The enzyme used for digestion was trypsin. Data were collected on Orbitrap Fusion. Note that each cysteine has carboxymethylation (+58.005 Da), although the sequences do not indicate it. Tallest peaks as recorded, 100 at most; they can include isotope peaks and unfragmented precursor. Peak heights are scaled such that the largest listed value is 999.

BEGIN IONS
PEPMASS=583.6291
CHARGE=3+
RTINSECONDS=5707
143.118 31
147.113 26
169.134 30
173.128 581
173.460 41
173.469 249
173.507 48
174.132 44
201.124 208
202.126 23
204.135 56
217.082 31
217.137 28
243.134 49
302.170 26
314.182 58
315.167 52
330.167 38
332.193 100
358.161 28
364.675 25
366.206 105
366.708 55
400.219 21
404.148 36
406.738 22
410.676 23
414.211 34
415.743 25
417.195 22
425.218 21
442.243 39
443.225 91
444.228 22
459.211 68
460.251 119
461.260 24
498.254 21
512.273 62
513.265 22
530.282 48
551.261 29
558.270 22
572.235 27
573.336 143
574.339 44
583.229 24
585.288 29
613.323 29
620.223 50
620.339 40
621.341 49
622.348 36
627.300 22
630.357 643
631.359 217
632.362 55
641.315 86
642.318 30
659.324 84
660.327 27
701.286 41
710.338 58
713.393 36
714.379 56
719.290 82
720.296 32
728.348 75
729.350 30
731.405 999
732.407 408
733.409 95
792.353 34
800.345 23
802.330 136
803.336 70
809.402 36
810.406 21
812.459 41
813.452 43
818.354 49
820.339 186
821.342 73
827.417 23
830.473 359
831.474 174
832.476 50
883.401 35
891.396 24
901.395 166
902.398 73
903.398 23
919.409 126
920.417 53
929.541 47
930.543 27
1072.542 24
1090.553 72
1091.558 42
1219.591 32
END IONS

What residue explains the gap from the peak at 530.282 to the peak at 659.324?
Here the gap is 129.042, a match for glutamate (E) with its residue mass of 129.043.

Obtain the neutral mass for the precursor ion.
Using (m/z − 1.00728) × 3, the mass is 1747.865 Da.

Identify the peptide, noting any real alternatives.
TVTDLECVVTGLQQGK 99%

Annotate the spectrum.
147.113 = y1+; 173.128 = a2+; 201.124 = b2+; 202.126 = b2+ M+1; 204.135 = y2+; 217.082 = internal TD; 243.134 = internal LE; 302.170 = b3+; 314.182 = y3-H2O+; 315.167 = y3-NH3+; 330.167 = internal TDL; 332.193 = y3+; 358.161 = internal DLE; 366.206 = y7++; 366.708 = y7++ M+1; 400.219 = internal TGLQ; 404.148 = internal LEC; 406.738 = y8-H2O++; 415.743 = y8++; 417.195 = b4+; 442.243 = y4-H2O+; 443.225 = y4-NH3+; 444.228 = y4-NH3+ M+1; 459.211 = internal TDLE; 460.251 = y4+; 512.273 = b5-H2O+; 530.282 = b5+; 573.336 = y5+; 574.339 = y5+ M+1; 630.357 = y6+; 631.359 = y6+ M+1; 632.362 = y6+ M+2; 641.315 = b6-H2O+; 642.318 = b6-H2O+ M+1; 659.324 = b6+; 660.327 = b6+ M+1; 713.393 = y7-H2O+; 714.379 = y7-NH3+; 731.405 = y7+; 732.407 = y7+ M+1; 733.409 = y7+ M+2; 802.330 = b7-H2O+; 803.336 = b7-H2O+ M+1; 812.459 = y8-H2O+; 813.452 = y8-NH3+; 820.339 = b7+; 821.342 = b7+ M+1; 830.473 = y8+; 831.474 = y8+ M+1; 832.476 = y8+ M+2; 901.395 = b8-H2O+; 902.398 = b8-H2O+ M+1; 903.398 = b8-H2O+ M+2; 919.409 = b8+; 920.417 = b8+ M+1; 929.541 = y9+; 930.543 = y9+ M+1; 1072.542 = y10-H2O+; 1090.553 = y10+; 1091.558 = y10+ M+1; 1219.591 = y11+

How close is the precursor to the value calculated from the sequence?
Calc. m/z 583.6293, error -0.4 ppm.

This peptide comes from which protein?
Titin (A0A480SN35), residues 12236 to 12251; the same sequence is also encoded elsewhere (other genes: 19).